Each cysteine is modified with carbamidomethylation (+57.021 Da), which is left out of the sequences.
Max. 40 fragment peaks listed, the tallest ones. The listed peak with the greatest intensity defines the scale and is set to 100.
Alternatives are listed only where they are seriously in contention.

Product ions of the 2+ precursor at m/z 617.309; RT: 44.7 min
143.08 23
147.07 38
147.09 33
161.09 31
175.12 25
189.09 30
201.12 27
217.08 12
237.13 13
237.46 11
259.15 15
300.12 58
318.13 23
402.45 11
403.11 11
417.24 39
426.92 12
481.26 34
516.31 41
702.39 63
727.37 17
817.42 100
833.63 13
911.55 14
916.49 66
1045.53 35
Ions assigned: 161.09 = a2, 175.12 = y1, 189.09 = b2, 217.08 = int. SE, 300.12 = b3-H2O, 318.13 = b3, 417.24 = y3, 516.31 = y4, 702.39 = y5, 817.42 = y6, 916.49 = y7, 1045.53 = y8
Possible sequences:
1. TSEVDWVLER	very strong
Modifications: none | Formula: C54H84N14O19 | Share of listed intensity explained: 66% | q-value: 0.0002 | Species: Mycolicibacterium smegmatis | Observed mass: 1232.603 Da | Order not fixed by the main ion series: T1-S2, L8-E9

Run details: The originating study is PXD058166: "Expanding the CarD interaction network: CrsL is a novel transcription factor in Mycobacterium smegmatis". Sample origin: Mycolicibacterium smegmatis. Conditions of this sample: material: cells; genotype: wild type (untagged); time: stationary phase (24 h); medium: Middlebrook 7H9 with 0.2% glycerol and 0.05% Tween 80; extract: anti-FLAG immunoprecipitation eluate. Proteins were subjected to digestion with trypsin. Spectra were recorded on Orbitrap Fusion Lumos using HCD fragmentation.